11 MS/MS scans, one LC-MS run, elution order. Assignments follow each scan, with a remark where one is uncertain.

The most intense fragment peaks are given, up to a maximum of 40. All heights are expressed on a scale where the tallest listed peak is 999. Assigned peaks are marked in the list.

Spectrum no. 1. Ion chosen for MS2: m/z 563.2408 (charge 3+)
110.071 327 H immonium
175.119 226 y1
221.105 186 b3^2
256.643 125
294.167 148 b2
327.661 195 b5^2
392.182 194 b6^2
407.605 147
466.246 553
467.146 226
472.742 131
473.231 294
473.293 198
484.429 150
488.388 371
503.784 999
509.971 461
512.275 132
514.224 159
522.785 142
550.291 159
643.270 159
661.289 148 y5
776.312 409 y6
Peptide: RHM(+15.99)VNEEDENQDR
Match confidence: confident
Other possibilities: none in contention
Modifications: oxidation on M3 | Molecular formula: C64H102N24O28S | Calculated monoisotopic mass: 1686.7016 Da | Share of listed intensity explained: 29% | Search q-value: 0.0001 | Species: Mus musculus | Order not shown by the fragments: R1-H2, V4-N5, E9-D12

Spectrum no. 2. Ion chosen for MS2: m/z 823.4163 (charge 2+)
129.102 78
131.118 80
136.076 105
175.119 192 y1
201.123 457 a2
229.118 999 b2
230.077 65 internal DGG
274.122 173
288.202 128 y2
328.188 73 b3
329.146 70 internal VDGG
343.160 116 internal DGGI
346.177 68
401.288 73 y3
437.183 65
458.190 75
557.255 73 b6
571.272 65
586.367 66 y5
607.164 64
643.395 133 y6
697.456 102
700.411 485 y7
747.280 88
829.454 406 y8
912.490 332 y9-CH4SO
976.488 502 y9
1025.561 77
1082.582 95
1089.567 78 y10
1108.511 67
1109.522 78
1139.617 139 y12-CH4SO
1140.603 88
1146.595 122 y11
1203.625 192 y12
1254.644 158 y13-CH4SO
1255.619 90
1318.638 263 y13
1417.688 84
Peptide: VEVDGGIM(+15.99)EGGGQILR
Match confidence: confident
Other possibilities: none in contention
Modifications: oxidation on M8 | Molecular formula: C68H116N20O25S | Calculated monoisotopic mass: 1644.8141 Da | Share of listed intensity explained: 77% | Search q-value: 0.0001 | Species: Mus musculus | Order not shown by the fragments: V1-E2, G12-Q13

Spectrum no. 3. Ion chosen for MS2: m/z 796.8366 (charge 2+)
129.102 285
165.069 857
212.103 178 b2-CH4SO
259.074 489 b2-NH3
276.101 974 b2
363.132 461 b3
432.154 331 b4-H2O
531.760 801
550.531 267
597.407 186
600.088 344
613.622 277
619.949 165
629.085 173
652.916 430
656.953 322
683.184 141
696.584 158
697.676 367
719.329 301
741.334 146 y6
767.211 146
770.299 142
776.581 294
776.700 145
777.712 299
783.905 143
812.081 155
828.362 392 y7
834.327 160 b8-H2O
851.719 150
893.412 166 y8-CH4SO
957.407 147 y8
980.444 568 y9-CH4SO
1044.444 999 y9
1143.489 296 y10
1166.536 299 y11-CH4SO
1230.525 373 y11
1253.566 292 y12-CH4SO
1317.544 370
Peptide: M(+15.99)QSSVSESSFQM(+15.99)GR
Match confidence: confident
Other possibilities: none in contention
Modifications: oxidation on M1 and oxidation on M12 | Molecular formula: C62H101N19O26S2 | Calculated monoisotopic mass: 1591.6607 Da | Share of listed intensity explained: 48% | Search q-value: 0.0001 | Species: Mus musculus | Order not shown by the fragments: M1-Q2, S9-R14

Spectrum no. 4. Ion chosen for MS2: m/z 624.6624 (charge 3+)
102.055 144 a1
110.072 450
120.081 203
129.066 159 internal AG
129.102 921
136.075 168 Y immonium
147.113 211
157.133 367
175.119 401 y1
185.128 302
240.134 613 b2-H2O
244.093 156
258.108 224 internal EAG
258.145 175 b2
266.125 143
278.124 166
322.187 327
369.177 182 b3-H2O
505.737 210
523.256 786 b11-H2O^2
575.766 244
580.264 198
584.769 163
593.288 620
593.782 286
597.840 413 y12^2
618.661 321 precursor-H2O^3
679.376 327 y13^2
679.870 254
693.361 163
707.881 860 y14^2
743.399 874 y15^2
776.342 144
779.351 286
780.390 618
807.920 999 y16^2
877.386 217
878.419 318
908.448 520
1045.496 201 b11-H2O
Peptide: EKEAGYSAAVGVGQRPPR
Match confidence: probable
Other possibilities: none in contention
Modifications: none | Molecular formula: C80H130N26O26 | Calculated monoisotopic mass: 1870.9650 Da | Share of listed intensity explained: 48% | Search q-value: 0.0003 | Species: Mus musculus | Order not shown by the fragments: E1-K2, S7-P17

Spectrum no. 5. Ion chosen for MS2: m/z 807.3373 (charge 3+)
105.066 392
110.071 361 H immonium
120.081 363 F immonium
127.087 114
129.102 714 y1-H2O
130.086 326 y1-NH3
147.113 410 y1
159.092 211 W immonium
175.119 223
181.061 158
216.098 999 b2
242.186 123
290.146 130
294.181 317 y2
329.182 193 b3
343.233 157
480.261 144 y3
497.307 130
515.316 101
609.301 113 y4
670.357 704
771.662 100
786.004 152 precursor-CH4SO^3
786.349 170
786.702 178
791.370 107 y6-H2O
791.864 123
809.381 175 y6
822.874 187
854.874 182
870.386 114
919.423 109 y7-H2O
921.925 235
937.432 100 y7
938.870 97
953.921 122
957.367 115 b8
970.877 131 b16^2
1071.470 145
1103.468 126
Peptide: SQLEC(+57.02)HSDQNM(+15.99)HQAEEWFK
Match confidence: confident
Other possibilities: none in contention
Modifications: carbamidomethylation on C5 and oxidation on M11 | Molecular formula: C101H146N30O36S2 | Calculated monoisotopic mass: 2418.9957 Da | Share of listed intensity explained: 56% | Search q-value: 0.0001 | Species: Mus musculus | Order not shown by the fragments: S1-Q2, E4-D8, Q9-H12, A14-E15

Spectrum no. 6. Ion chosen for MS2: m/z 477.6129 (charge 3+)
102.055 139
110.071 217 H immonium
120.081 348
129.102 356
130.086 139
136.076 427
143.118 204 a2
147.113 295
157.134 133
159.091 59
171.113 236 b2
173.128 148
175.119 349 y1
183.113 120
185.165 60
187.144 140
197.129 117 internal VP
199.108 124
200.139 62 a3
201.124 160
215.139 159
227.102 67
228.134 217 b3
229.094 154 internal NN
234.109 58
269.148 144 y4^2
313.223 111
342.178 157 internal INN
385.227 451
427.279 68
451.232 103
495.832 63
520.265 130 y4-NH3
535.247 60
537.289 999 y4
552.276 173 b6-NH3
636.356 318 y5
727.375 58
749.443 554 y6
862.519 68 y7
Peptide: LGGINNILVPHQR
Match confidence: confident
Other possibilities: none in contention
Modifications: none | Molecular formula: C63H107N21O17 | Calculated monoisotopic mass: 1429.8154 Da | Share of listed intensity explained: 52% | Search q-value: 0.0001 | Order not shown by the fragments: L1-G2, I4-N6, P10-Q12

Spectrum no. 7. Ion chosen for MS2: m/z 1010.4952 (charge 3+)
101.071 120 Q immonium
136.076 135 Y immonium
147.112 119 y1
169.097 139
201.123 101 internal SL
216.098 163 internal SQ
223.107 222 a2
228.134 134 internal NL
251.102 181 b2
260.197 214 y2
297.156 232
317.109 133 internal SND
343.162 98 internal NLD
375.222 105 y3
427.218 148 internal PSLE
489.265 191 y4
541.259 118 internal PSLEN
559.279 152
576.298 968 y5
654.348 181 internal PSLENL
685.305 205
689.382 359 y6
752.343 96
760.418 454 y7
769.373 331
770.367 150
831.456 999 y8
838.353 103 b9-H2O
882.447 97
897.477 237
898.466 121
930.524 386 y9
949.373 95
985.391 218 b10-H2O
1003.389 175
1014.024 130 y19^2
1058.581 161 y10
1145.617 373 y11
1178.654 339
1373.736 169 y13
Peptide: SYSSSSGSLM(+15.99)PSLENLDLSQVAAISNDLK
Match confidence: confident
Other possibilities: none in contention
Modifications: oxidation on M10 | Molecular formula: C127H209N33O50S | Calculated monoisotopic mass: 3028.4547 Da | Share of listed intensity explained: 74% | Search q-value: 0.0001 | Species: Mus musculus | Order not shown by the fragments: S1-Y2, S3-M10, P11-L16, D17-L18

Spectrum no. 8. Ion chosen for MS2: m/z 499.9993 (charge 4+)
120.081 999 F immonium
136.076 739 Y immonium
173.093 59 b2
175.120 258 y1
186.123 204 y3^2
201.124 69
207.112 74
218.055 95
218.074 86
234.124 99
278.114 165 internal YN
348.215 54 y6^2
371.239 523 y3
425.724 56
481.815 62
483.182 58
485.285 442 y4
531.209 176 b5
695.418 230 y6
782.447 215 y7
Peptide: ATENDIYNFFSPLNPVR
Match confidence: probable
Other possibilities: none in contention
Modifications: none | Molecular formula: C91H133N23O28 | Calculated monoisotopic mass: 1995.9690 Da | Share of listed intensity explained: 87% | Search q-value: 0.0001 | Order not shown by the fragments: A1-T2, E3-D5, I6-F10, P12-L13, P15-V16

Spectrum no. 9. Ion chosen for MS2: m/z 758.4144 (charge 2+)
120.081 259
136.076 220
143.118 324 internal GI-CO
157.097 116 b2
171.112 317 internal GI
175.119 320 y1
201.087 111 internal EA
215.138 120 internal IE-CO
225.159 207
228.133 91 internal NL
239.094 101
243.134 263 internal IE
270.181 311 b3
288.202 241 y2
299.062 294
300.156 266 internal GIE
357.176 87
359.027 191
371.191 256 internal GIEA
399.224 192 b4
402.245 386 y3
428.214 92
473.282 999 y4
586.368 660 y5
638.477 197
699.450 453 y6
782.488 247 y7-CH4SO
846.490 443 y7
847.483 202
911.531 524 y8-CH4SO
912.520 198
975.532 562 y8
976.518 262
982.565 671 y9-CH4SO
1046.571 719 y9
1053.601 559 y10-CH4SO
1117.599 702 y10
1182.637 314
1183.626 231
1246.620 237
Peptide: VGIEAAEM(+15.99)LLANLR
Match confidence: confident
Other possibilities: none in contention
Modifications: oxidation on M8 | Molecular formula: C65H114N18O21S | Calculated monoisotopic mass: 1514.8127 Da | Share of listed intensity explained: 76% | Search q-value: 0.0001 | Species: Mus musculus | Order not shown by the fragments: V1-G2

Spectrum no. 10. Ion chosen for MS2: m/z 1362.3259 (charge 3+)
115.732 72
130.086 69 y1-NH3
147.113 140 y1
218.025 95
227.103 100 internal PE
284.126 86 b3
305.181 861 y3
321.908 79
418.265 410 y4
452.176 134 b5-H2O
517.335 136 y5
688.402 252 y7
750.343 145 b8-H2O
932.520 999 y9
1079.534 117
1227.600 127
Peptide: EGPEGANLFIYHLPQEFGDQDILQM(+15.99)FM(+15.99)PFGNVISAK
Match confidence: possible
Other possibilities: none in contention

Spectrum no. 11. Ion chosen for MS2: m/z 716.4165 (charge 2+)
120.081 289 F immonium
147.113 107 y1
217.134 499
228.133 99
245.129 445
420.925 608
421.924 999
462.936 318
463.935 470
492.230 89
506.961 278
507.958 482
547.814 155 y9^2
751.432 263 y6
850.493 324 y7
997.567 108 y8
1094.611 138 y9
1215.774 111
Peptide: (-17.03)-QILPFVYQTIVK
Match confidence: probable
Other possibilities: none in contention
Modifications: cyclisation to pyroglutamate on the N-terminus | Molecular formula: C71H110N14O17 | Calculated monoisotopic mass: 1430.8173 Da | Share of listed intensity explained: 24% | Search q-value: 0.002 | Species: Mus musculus | Order not shown by the fragments: Q1-L3, Y7-V11

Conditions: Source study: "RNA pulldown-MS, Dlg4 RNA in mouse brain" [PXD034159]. Species of origin: Mus musculus. Conditions of this sample: material: brain lysate; extract: RNA pulldown eluate (biotin elution). The digest was prepared with trypsin. Spectrometer: Q Exactive HF.